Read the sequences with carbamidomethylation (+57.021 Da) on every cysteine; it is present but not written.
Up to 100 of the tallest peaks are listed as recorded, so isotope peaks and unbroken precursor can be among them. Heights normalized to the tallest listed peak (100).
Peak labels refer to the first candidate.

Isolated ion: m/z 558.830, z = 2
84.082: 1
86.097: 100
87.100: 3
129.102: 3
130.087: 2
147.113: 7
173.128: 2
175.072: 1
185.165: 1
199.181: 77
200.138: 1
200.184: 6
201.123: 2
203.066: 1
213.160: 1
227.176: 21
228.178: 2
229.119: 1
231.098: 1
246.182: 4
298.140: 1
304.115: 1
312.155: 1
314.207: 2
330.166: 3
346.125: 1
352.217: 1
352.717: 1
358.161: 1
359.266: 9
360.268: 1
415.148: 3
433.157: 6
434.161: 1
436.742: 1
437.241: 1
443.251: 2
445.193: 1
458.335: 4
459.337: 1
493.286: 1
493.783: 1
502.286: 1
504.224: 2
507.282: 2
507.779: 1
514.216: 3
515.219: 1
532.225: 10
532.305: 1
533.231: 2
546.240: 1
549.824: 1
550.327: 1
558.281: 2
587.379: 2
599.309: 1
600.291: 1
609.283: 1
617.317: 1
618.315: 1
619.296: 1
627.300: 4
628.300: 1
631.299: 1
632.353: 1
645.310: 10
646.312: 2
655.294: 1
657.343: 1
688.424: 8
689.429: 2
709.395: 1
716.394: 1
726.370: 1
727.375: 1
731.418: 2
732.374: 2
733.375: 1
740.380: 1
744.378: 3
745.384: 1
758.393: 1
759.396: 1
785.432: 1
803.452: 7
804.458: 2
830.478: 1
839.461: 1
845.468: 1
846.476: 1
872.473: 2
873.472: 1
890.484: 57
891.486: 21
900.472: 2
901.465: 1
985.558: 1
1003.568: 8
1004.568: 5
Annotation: 147.113 = y1 +K; 246.182 = y2 +V; 359.266 = y3 +L; 458.335 = y4 +V; 587.379 = y5 +E; 688.424 = y6 +T; 803.452 = y7 +D; 890.484 = y8 +S; 1003.568 = y9 +L; 502.286 = y9^2; 227.176 = b2 +LL; 314.207 = b3 +S; 758.393 = b7; 129.102 = y1-H2O; 130.087 = y1-NH3; 872.473 = y8-H2O; 436.742 = y8-H2O^2; 985.558 = y9-H2O; 493.286 = y9-H2O^2; 740.380 = b7-H2O; 199.181 = a2; 549.824 = prec-H2O^2; 173.128 = LS-CO internal; 175.072 = SD-CO internal; 185.165 = VL-CO internal; 201.123 = LS internal; 203.066 = SD internal; 213.160 = VL internal; 229.119 = EV internal; 231.098 = TE internal; 304.115 = SDT internal; 312.155 = TEV-H2O internal; 330.166 = TEV internal; 346.125 = DTE internal; 433.157 = SDTE internal; 443.251 = TEVL internal; 445.193 = DTEV internal; 84.082 = Imm-K-NH3; 86.097 = Imm-L/I; 87.100 = Imm-L/I+i; 200.184 = a2+i; 228.178 = b2+i; 360.268 = y3+i; 434.161 = SDTE internal+i; 437.241 = y8-H2O^2+i; 459.337 = y4+i; 493.783 = y9-H2O^2+i; 550.327 = prec-H2O^2+i; 689.429 = y6+i; 759.396 = b7+i; 804.458 = y7+i; 873.472 = y8-H2O+i; 891.486 = y8+i; 1004.568 = y9+i
Peptide: LLSDTEVLVK, 0.99
Monoisotopic mass: 1115.6438 Da | Bond coverage: 9 of 9 | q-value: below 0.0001 | From protein: Phosphoribosylaminoimidazole-succinocarboxamide synthase (purC, Q7N3H3) | Organism: Photorhabdus laumondii

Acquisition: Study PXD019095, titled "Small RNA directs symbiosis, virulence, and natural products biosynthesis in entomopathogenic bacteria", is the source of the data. Biological source: Photorhabdus laumondii. The proteins were cleaved with trypsin. The instrument in this experiment was Q Exactive.